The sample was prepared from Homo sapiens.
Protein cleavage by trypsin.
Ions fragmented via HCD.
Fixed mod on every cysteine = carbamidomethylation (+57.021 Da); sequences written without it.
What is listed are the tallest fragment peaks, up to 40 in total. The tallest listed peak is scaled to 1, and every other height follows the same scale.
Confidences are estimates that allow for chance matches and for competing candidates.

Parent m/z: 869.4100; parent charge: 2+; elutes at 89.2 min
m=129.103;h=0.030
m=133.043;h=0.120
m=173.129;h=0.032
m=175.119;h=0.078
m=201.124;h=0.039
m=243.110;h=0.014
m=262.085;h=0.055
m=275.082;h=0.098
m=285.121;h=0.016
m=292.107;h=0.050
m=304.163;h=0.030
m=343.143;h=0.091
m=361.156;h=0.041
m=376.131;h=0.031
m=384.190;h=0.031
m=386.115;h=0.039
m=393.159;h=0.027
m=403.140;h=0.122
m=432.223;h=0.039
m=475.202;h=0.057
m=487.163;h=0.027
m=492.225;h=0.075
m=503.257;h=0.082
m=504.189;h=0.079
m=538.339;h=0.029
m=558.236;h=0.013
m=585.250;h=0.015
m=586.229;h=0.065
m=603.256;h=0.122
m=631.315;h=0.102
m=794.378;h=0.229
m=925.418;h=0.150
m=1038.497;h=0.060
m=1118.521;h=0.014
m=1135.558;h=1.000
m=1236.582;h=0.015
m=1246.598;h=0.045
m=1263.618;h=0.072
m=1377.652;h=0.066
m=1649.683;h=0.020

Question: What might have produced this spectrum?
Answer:
* VTCNQPLMYQAQER - 0.99

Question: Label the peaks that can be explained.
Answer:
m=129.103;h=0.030 n/a
m=133.043;h=0.120 imm(C(cam))
m=173.129;h=0.032 a2
m=175.119;h=0.078 y1
m=201.124;h=0.039 b2
m=243.110;h=0.014 int NQ
m=262.085;h=0.055 int TC
m=275.082;h=0.098 int CN
m=285.121;h=0.016 n/a
m=292.107;h=0.050 n/a
m=304.163;h=0.030 y2
m=343.143;h=0.091 b3-H2O
m=361.156;h=0.041 b3
m=376.131;h=0.031 int TCN
m=384.190;h=0.031 n/a
m=386.115;h=0.039 n/a
m=393.159;h=0.027 n/a
m=403.140;h=0.122 int CNQ
m=432.223;h=0.039 y3
m=475.202;h=0.057 b4
m=487.163;h=0.027 n/a
m=492.225;h=0.075 n/a
m=503.257;h=0.082 y4
m=504.189;h=0.079 int TCNQ
m=538.339;h=0.029 n/a
m=558.236;h=0.013 n/a
m=585.250;h=0.015 b5-H2O
m=586.229;h=0.065 b5-NH3
m=603.256;h=0.122 b5
m=631.315;h=0.102 y5
m=794.378;h=0.229 y6
m=925.418;h=0.150 y7
m=1038.497;h=0.060 y8
m=1118.521;h=0.014 y9-NH3
m=1135.558;h=1.000 y9
m=1236.582;h=0.015 n/a
m=1246.598;h=0.045 y10-NH3
m=1263.618;h=0.072 y10
m=1377.652;h=0.066 y11
m=1649.683;h=0.020 n/a